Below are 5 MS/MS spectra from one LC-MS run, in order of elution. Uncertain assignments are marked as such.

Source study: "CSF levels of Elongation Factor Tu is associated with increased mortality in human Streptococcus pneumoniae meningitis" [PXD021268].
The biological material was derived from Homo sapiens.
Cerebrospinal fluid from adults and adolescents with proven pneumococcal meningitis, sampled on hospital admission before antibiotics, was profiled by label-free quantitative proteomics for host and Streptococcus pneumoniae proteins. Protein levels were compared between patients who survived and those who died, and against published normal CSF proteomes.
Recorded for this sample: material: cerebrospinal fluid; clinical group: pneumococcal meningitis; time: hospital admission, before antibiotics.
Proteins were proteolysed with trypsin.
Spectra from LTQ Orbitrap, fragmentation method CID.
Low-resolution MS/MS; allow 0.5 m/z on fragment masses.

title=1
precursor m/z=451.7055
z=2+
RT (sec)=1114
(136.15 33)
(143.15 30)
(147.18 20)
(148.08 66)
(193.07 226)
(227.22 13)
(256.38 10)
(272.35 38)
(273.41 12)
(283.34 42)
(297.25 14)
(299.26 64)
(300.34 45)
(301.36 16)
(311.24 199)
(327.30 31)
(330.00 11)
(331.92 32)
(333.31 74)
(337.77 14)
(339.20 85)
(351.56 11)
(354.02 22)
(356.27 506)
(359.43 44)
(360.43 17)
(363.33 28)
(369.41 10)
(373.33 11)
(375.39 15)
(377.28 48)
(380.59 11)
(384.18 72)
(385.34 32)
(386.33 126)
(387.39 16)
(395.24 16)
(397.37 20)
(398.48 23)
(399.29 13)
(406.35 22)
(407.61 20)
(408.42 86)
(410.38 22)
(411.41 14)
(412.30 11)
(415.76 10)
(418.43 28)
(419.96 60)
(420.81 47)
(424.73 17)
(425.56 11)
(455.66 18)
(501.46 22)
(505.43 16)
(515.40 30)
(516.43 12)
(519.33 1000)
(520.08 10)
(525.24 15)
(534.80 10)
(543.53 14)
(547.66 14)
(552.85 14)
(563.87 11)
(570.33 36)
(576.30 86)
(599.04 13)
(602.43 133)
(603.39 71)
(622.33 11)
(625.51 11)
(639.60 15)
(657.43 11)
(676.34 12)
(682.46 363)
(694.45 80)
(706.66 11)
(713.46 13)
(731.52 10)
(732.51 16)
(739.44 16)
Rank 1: [Carbamidomethyl]-YYADSVK
Confidence: 0.50
Other contenders: nothing close
Peak labels: 147.18 = y1, 333.31 = y3, 519.33 = y5, 682.46 = y6, 384.18 = b2, 570.33 = b4, 193.07 = a1, 356.27 = a2, 136.15 = Imm-Y

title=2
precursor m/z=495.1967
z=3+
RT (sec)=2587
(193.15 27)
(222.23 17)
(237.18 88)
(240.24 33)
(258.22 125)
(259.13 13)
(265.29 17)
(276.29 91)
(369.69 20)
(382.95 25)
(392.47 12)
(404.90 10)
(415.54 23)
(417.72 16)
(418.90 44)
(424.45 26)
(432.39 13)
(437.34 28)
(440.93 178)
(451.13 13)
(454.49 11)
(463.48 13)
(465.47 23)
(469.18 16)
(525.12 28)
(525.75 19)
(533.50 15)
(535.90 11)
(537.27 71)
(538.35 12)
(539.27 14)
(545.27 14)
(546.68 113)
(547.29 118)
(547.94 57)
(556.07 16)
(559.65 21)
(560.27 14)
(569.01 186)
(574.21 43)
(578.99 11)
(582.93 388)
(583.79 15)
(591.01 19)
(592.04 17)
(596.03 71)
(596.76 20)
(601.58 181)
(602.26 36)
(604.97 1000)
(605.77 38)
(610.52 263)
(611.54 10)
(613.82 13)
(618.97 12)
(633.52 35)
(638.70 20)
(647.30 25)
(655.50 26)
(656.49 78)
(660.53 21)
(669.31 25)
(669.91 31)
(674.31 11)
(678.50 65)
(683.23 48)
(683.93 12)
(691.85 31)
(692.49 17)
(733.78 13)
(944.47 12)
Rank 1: not identified

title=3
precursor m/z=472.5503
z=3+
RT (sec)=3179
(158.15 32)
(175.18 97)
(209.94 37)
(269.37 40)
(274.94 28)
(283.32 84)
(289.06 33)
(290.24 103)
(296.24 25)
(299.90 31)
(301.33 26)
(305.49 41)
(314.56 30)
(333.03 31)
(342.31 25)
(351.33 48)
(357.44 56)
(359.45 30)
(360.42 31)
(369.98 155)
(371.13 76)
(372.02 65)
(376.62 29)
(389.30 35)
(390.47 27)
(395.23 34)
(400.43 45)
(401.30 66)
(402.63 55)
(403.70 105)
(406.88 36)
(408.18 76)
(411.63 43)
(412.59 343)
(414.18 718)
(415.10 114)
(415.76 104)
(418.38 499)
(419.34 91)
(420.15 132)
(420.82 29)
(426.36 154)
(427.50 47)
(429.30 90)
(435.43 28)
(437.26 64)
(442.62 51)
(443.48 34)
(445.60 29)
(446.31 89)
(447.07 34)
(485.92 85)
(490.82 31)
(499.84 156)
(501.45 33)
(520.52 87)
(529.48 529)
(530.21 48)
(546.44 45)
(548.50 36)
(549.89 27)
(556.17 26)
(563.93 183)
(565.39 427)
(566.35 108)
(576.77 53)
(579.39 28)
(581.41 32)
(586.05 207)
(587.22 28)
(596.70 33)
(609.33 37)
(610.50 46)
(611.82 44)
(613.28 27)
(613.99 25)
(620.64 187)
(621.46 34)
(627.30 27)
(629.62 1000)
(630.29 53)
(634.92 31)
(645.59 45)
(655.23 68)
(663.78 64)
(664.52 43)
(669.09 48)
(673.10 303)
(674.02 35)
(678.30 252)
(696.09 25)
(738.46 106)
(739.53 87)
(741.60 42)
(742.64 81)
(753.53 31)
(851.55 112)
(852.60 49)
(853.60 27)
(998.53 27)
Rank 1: ASSIIDELFQDR plus a sodium ion in place of a proton (+21.982 Da), site not determined
Confidence: 0.90
Other contenders: nothing close
Protein's organism: Homo sapiens
Peak labels: 175.18 = y1, 290.24 = y2, 418.38 = y3, 565.39 = y4, 283.32 = y4++, 529.48 = y8++, 586.05 = y9++, 629.62 = y10++, 673.10 = y11++, 738.46 = b7, 369.98 = b7++, 851.55 = b8, 426.36 = b8++, 998.53 = b9, 499.84 = b9++, 563.93 = b10++, 401.30 = y3-NH3, 520.52 = y8-H2O++, 419.34 = y3 13C, 566.35 = y4 13C, 852.60 = b8 13C

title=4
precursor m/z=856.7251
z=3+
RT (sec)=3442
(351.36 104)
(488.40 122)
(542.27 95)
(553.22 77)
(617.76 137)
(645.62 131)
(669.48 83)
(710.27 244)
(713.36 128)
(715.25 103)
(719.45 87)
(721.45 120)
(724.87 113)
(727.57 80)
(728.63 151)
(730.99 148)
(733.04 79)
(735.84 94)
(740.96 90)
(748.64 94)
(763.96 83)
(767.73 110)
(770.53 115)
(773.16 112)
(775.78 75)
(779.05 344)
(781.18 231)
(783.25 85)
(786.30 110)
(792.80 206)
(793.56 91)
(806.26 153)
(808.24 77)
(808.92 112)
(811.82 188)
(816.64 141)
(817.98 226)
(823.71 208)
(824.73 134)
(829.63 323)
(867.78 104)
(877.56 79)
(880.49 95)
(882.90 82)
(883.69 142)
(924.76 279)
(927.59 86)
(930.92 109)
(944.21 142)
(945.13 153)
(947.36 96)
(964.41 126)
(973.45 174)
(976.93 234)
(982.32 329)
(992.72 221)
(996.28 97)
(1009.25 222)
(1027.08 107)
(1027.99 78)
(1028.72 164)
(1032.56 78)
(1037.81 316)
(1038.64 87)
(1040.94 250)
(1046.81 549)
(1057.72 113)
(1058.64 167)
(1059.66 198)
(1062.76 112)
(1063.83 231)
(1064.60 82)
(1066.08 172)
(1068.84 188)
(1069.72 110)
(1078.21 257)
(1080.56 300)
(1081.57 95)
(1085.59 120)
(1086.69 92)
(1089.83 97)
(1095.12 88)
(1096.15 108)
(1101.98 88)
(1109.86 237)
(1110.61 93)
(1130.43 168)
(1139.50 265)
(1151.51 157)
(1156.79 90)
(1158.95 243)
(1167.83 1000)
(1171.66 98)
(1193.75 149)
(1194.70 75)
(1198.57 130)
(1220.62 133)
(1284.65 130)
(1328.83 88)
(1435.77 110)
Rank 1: unknown

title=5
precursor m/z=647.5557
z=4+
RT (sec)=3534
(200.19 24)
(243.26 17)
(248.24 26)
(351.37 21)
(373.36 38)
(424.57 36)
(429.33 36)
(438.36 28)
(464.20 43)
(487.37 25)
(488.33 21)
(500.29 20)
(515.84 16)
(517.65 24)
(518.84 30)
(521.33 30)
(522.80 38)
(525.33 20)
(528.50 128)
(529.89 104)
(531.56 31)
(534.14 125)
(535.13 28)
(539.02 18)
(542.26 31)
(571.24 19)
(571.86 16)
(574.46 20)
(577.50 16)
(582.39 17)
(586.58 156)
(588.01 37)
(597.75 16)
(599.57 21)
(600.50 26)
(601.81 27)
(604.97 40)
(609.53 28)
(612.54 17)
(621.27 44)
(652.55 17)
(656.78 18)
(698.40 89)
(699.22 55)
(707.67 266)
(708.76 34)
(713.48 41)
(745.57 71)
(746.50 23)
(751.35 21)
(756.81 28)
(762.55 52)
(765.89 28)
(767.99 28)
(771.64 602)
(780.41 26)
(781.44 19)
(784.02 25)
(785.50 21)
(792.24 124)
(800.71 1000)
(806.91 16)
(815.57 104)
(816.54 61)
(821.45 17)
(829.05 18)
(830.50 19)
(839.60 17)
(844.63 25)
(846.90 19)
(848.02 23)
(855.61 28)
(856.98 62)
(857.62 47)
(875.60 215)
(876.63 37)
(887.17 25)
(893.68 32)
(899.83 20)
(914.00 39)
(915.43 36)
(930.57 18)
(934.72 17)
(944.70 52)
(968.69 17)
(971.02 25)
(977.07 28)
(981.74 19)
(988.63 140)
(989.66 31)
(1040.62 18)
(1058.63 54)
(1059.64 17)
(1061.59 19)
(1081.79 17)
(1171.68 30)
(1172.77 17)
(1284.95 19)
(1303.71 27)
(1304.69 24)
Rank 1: [Carbamidomethyl]-SMGGKEDLIWELLNQAQEHFGK
Confidence: 0.65
Other contenders: nothing close
Peak labels: 351.37 = y3, 745.57 = y6, 944.70 = y8, 1058.63 = y9, 529.89 = y9++, 1171.68 = y10, 586.58 = y10++, 707.67 = y12++, 800.71 = y13++, 534.14 = y13+++, 771.64 = y20+++, 815.57 = y21+++, 762.55 = b7, 875.60 = b8, 438.36 = b8++, 988.63 = b9, 1303.71 = b11, 599.57 = y5-H2O, 600.50 = y5-NH3, 698.40 = y12-H2O++, 248.24 = a2, 746.50 = y6 13C, 876.63 = b8 13C, 989.66 = b9 13C, 1059.64 = y9 13C, 1172.77 = y10 13C, 1304.69 = b11 13C